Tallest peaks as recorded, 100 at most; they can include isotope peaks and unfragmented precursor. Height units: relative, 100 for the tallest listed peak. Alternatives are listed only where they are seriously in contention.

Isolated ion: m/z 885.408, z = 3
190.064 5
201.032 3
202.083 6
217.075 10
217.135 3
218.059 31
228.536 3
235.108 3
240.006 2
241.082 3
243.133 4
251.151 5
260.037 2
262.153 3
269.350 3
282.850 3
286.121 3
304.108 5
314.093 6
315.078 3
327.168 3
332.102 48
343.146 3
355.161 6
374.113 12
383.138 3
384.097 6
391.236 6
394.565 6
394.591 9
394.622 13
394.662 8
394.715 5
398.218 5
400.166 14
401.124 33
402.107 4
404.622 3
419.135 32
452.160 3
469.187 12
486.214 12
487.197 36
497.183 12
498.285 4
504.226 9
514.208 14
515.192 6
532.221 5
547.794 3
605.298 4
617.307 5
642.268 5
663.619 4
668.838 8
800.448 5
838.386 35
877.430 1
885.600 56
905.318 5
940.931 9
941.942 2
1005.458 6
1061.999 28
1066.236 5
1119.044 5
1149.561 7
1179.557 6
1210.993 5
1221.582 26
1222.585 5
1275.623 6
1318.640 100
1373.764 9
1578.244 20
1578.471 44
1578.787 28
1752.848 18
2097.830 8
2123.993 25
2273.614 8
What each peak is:
y2	262.153
y5	642.268
y7	838.386
y15(2+)	940.931
y16(2+)	1005.458
y17(2+)	1061.999
b2	218.059
b3	332.102
b4	419.135
b5	532.221
y10-NH3	1221.582
y11-NH3	1318.640
b3-H2O	314.093
b3-NH3	315.078
b4-H2O	401.124
b4-NH3	402.107
b5-H2O	514.208
b5-NH3	515.192
a2	190.064
a3	304.108
a5	504.226
int(NS)	202.083
int(LE)	243.133
int(PPFR)	498.285
y10-NH3+i	1222.585
Best match: C[Carbamidomethyl]GNSILEEETWPPFRPVGYC[Carbamidomethyl]SR
Conf.: 90%
Elemental formula: C116H172N32O36S2; Calculated monoisotopic mass: 2653.2053 Da; Intensity explained: 46%; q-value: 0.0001; Taxon: Schistosoma mansoni; Residues whose order the peaks leave open: C1-G2, E8-R15, P16-V17, G18-C20, S21-R22

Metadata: The origin of the sample is Schistosoma mansoni. Experimental condition: material: esophageal fragment; time: adult, 45 days after mouse infection. The proteins underwent trypsin digestion.